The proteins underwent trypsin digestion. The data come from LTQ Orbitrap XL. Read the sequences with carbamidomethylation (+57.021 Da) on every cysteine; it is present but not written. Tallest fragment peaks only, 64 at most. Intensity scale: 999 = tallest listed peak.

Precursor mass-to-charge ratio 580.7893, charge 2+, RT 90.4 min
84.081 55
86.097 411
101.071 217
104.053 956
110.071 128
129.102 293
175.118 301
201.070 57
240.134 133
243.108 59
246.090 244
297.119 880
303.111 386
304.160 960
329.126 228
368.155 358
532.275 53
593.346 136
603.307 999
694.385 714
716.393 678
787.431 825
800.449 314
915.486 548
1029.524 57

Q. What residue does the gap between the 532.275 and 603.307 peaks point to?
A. With a residue mass of 71.037, alanine (A) matches the gap of 71.032.

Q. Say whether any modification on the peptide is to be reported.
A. Nope.

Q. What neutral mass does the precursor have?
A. Neutral mass: 1159.564 Da; formula: (m/z − 1.00728) × 2.

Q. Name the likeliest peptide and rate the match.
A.
  MNGAAIAIDER 99%

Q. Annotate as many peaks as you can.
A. 86.097 = imm(L/I); 104.053 = imm(M); 175.118 = y1; 243.108 = internal NGA; 246.090 = b2; 303.111 = b3; 304.160 = y2; 532.275 = y4; 603.307 = y5; 716.393 = y6; 787.431 = y7; 915.486 = y9; 1029.524 = y10

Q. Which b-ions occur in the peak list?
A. b2 and b3.